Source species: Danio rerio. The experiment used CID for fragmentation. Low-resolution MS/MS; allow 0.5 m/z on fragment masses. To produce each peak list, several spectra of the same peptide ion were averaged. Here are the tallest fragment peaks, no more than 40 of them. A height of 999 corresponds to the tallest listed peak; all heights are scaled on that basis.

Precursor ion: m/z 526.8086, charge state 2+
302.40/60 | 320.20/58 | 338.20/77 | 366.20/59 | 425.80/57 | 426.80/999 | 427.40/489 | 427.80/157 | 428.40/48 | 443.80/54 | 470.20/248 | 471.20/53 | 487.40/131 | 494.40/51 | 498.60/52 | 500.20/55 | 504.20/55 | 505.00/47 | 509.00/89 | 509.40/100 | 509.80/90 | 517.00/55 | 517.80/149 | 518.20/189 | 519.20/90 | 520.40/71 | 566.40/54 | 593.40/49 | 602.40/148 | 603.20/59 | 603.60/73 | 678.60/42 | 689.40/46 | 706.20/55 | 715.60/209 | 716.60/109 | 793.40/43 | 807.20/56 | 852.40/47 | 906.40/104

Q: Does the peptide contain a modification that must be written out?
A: Modifications to report: none.

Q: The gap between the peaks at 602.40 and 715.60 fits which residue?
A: Gap: 113.20 | Match: leucine or isoleucine (L/I) | Residue mass: 113.08

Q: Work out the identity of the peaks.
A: {"426.80": "y7^2+", "470.20": "y8^2+ or y4-17", "715.60": "y6", "517.80": "precursor-18^2+", "602.40": "y5", "487.40": "y4", "716.60": "y6 M+1", "906.40": "b8", "338.20": "b3", "320.20": "b3-18", "566.40": "b5", "793.40": "b7"}

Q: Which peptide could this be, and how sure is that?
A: ISHLDNLLK
Assignment confidence: almost certain, 99%